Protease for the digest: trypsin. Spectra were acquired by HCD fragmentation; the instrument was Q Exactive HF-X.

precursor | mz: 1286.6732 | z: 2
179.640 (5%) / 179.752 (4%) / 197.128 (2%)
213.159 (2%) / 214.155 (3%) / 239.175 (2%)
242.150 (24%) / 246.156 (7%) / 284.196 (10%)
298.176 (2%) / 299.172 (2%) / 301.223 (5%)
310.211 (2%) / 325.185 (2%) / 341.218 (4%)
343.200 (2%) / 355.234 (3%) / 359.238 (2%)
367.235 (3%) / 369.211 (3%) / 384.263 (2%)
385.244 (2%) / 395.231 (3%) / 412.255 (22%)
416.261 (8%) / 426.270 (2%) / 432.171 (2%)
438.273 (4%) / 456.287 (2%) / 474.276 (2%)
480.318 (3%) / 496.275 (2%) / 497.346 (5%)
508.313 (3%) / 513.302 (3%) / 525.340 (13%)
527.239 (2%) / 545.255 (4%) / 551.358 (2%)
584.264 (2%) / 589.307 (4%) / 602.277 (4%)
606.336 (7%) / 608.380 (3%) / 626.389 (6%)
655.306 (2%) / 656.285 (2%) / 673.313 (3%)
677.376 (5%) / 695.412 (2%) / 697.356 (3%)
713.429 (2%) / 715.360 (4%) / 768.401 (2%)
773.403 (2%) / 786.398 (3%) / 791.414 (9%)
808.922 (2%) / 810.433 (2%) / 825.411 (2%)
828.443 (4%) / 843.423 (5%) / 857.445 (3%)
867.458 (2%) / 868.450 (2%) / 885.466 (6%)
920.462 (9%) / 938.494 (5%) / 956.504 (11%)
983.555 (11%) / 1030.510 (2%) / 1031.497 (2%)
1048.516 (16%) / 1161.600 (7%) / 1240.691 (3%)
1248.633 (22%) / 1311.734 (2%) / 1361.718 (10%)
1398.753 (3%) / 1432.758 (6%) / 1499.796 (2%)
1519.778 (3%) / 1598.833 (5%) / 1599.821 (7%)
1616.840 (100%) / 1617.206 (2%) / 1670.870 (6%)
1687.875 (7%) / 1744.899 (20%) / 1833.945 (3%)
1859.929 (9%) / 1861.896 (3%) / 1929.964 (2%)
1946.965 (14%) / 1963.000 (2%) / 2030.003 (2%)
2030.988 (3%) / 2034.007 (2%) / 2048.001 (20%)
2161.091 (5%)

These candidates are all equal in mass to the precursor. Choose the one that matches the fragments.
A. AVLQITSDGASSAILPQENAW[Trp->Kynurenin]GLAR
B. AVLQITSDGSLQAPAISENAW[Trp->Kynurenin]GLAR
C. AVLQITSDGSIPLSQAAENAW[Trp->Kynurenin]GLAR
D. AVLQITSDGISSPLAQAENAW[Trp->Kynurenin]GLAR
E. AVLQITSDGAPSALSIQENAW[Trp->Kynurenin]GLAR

E (AVLQITSDGAPSALSIQENAW[Trp->Kynurenin]GLAR). Matched b and y fragment ions: 24 for A, 20 for B, 20 for C, 20 for D and 28 for E.

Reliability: good
Ion assignments:
ion	m/z
y2 +AR	246.156
y3 +L	359.238
y4 +G	416.261
y5 +W[Trp->Kynurenin]	606.336
y6 +A	677.376
y7 +N	791.414
y8 +E	920.462
y9 +Q	1048.516
y10 +I	1161.600
y11 +S	1248.633
y12 +L	1361.718
y13 +A	1432.758
y14 +S	1519.778
y15 +P	1616.840
y15(2+)	808.922
y16 +A	1687.875
y17 +G	1744.899
y18 +D	1859.929
y19 +S	1946.965
y20 +T	2048.001
y21 +I	2161.091
b3 +AVL	284.196
b4 +Q	412.255
b5 +I	525.340
b6 +T	626.389
b8 +SD	828.443
b9 +G	885.466
b10 +A	956.504
y5-NH3	589.307
y9-H2O	1030.510
y9-NH3	1031.497
y15-H2O	1598.833
y15-NH3	1599.821
y20-H2O	2030.003
y20-NH3	2030.988
b4-NH3	395.231
b5-NH3	508.313
b6-H2O	608.380
b7-H2O	695.412
b8-H2O	810.433
b9-H2O	867.458
b10-H2O	938.494
a4	384.263
a5	497.346
int VL	213.159
int LQ-CO	214.155
int LQ	242.150
int QIT-H2O	325.185
int VLQ	341.218
int QIT	343.200
int LQI	355.234
int PSAL	369.211
int ALSI	385.244